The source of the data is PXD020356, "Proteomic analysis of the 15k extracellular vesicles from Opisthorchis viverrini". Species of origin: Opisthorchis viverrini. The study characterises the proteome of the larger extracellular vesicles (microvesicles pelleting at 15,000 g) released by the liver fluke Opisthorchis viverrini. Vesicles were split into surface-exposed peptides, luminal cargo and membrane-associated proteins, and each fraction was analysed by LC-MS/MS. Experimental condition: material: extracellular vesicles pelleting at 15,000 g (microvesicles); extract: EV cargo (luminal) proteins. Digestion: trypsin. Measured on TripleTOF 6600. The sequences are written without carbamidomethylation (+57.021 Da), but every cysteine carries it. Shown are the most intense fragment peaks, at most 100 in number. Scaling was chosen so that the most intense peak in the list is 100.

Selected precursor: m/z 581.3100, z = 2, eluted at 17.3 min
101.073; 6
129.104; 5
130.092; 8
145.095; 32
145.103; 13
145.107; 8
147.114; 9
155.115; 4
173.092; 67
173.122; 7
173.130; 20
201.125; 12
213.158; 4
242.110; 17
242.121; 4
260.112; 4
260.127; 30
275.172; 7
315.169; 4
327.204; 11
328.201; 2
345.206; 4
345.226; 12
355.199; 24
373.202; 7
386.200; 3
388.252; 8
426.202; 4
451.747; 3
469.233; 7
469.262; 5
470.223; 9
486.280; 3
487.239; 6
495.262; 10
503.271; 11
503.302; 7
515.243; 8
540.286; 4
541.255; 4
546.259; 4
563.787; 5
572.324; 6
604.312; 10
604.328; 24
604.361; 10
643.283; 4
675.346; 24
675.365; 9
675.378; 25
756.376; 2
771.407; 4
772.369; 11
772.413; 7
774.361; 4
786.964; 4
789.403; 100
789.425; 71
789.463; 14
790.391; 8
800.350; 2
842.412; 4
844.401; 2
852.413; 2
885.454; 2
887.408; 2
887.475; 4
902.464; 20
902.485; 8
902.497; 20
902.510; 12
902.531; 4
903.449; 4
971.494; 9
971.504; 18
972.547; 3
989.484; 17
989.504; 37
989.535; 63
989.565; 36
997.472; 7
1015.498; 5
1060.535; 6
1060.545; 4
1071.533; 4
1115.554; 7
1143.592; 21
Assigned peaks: y_1 +K 147.114, y_2 +Q 275.172, y_3 +L 388.252, y_5 +TD 604.328, y_6 +A 675.365, y_7 +N 789.403, y_8 +I 902.497, y_8++ 451.747, y_9 +S 989.535, y_9++ 495.262, y_10 +A 1060.545, b_2 +TA 173.092, b_3 +S 260.127, b_4 +I 373.202, b_8 774.361, b_10 +LQ 1015.498, y_7-H2O 771.407, y_7-NH3 772.369, y_7-H2O++ 386.200, y_8-NH3 885.454, y_9-H2O 971.504, b_3-H2O 242.110, b_4-H2O 355.199, b_5-H2O 469.233, b_5-NH3 470.223, b_6-H2O 540.286, b_6-NH3 541.255, a_2 145.095, internal-SI-CO 173.130, internal-SI 201.125
Ranking:
1. TASINATDLQK, near certain
Calculated mass: 1160.6037 Da; Error: +1.5 ppm; Matched intensity: 50%; Cleavages seen: 9 of 10; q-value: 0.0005; Measured neutral mass: 1160.605 Da; Residues whose order the peaks leave open: T7-D8